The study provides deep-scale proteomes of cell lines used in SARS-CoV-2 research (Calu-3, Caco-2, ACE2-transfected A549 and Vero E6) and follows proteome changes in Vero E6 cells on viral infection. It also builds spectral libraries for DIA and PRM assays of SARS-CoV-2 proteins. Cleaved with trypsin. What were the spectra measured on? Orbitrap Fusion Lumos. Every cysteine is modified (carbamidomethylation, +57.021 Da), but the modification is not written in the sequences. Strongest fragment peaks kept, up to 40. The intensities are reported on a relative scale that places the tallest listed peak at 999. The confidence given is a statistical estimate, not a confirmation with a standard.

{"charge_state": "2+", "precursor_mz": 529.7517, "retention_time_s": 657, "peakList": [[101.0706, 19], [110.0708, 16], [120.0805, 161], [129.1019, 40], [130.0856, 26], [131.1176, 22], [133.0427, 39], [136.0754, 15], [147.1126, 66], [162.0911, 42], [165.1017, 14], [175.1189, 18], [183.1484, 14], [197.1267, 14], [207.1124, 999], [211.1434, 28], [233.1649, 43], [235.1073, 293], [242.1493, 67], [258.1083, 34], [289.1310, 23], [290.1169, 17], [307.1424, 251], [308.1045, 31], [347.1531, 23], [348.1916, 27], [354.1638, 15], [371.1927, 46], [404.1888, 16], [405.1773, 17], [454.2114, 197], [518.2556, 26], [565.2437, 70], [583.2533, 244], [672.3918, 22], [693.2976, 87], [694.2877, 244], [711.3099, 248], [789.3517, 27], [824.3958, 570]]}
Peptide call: SFLQEFCK
Confidence in the match: near certain
Modified residues: only the fixed ones | Mass error: -1.3 ppm | Explained intensity: 92% | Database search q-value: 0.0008 | Neutral mass: 1057.489 Da | Stretches of unproven order: S1-F2
Peak annotations: 207.1124: a2+ | 824.3958: y6+ | 235.1073: b2+ | 307.1424: y2+ | 711.3099: y5+ | 583.2533: y4+ | 694.2877: y5-NH3+ | 454.2114: y3+ | 120.0805: F immonium | 693.2976: y5-H2O+ | 565.2437: y4-H2O+ | 242.1493: LQ internal | 147.1126: y1+ | 371.1927: LQE internal | 129.1019: y1-H2O+ | 133.0427: C(cam) immonium | 258.1083: QE internal | 308.1045: FC internal | 348.1916: b3+ | 130.0856: y1-NH3+ | 347.1531: y5-H2O++ | 289.1310: y2-H2O+ | 101.0706: Q immonium | 290.1169: y2-NH3+ | 405.1773: QEF internal | 404.1888: y6-NH3++